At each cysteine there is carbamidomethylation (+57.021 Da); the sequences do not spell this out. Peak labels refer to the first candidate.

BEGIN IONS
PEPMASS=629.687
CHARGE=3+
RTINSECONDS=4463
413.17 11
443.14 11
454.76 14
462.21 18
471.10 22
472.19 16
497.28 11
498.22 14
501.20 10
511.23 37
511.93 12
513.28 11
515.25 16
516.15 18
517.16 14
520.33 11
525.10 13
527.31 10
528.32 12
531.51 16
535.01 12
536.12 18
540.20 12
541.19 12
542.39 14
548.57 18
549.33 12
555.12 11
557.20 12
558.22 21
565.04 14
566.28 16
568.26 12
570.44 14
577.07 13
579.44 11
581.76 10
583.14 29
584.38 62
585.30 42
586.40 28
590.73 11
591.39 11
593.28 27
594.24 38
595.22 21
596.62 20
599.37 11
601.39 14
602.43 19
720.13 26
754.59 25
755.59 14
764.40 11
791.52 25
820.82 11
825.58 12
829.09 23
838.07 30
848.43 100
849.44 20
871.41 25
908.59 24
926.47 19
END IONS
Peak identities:
462.21: y(4)
591.39: y(5) +E
791.52: y(7) +AE
848.43: y(8) +G
764.40: y(15)^2
838.07: y(16)^2 +F
528.32: b(5)
754.59: b(7) +LI
825.58: b(8) +A
926.47: b(9) +T
520.33: b(10)^2 +L
584.38: b(12)^2 +GA
511.23: b(10)-18^2
755.59: b(7) isotope
849.44: y(8) isotope
Possible sequences: {"VLFAPLIATLGAEEDVTK": "99%"}
Modifications: none
Molecular formula: C87H143N19O27
Theoretical neutral mass: 1886.0401 Da
Bond coverage: 11 of 17
Protein's organism: Trypanosoma cruzi
Neutral mass: 1886.039 Da

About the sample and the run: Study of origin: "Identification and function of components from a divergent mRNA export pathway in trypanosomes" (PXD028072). The sample under study is from Trypanosoma cruzi Dm28c. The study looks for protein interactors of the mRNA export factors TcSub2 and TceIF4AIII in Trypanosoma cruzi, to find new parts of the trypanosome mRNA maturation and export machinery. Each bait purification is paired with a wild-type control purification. Sample details: strain: Dm28c; genotype: wild type. Digestion protease: trypsin. The data come from LTQ Orbitrap XL ETD. Low-resolution MS/MS; allow 0.5 m/z on fragment masses.